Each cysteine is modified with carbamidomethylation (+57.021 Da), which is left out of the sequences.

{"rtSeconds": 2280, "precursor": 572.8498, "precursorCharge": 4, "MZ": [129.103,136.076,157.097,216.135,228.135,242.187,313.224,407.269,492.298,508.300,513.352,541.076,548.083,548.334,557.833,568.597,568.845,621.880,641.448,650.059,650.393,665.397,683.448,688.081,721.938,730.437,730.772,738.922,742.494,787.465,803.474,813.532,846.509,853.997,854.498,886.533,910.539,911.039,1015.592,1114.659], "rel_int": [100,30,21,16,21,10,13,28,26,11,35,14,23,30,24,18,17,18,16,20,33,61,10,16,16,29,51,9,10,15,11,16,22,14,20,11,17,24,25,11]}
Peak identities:
ion	m/z
y4	513.352
y5 +K	641.448
y6 +T	742.494
y7 +A	813.532
y7(2+)	407.269
y9 +SD	1015.592
y9(2+)	508.300
y10 +V	1114.659
y10(2+)	557.833
y11(2+) +K	621.880
y12(2+) +S	665.397
y13(2+) +I	721.938
y14(2+) +Y	803.474
y15(2+) +T	853.997
y16(2+) +L	910.539
y17(3+) +K	650.059
y20(3+) +GAI	730.437
y20(4+)	548.083
b2 +VG	157.097
b3 +A	228.135
b7	683.448
b8 +Y	846.509
a2	129.103
p-NH3(4+)	568.597
SK internal	216.135
IK internal	242.187
AIK internal	313.224
immonium Y	136.076
y20(4+) M+1	548.334
p-NH3(4+) M+1	568.845
y17(3+) M+1	650.393
y20(3+) M+1	730.772
y15(2+) M+1	854.498
y16(2+) M+1	911.039
Peptide: VGAIKLTYISKVSDATKLRPK
Assignment confidence: firm
Mods: none; Calculated monoisotopic mass: 2287.3628 Da; Error: +3.2 ppm; Explained intensity: 90%; Measured neutral mass: 2287.370 Da

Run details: Origin (species): Homo sapiens. Proteins were digested with trypsin. The technique used to fragment the peptides was HCD.